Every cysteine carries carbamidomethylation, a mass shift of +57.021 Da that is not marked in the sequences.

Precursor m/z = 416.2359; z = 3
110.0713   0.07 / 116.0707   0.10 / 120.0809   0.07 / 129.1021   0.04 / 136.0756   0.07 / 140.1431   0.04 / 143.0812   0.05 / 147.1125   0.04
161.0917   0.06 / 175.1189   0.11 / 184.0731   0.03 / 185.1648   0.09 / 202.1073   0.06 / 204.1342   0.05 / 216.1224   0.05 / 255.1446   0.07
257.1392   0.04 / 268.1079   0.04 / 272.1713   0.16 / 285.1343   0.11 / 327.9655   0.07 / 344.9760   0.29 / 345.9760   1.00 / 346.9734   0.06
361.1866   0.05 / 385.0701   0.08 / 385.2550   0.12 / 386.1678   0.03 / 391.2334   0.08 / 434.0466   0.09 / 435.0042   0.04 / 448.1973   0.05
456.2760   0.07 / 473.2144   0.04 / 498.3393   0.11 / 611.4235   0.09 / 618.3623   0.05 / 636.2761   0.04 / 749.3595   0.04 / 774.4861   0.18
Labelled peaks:
175.1189	y1+ +R
272.1713	y2+ +P
385.2550	y3+ +L
498.3393	y4+ +I
611.4235	y5+ +L
774.4861	y6+ +Y
456.2760	y7++ +H
473.2144	b4+
636.2761	b5+ +Y
749.3595	b6+ +L
255.1446	y2-NH3+
161.0917	a2+
448.1973	internal FHY
110.0713	immonium H
120.0809	immonium F
136.0756	immonium Y
Shortlist:
1) STFHYLILPR (99%)
Chemical formula: C60H91N15O14 | Calculated monoisotopic mass: 1245.6870 Da | Explained intensity: 34% | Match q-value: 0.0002 | Source protein: Amino acid transporters (A0A0F7SNG1) | Residues: 42-51 | Measured neutral mass: 1245.686 Da | Order taken from the database: S1-F3

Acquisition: The analysed material came from Phaffia rhodozyma. Sample conditions: strain: CBS 6938; genotype: wild type; material: cells; time: 12 h culture; extract: K-ε-GG ubiquitin remnant peptide enrichment. Digestion: trypsin. Recorded with HCD fragmentation (instrument: Q Exactive HF-X).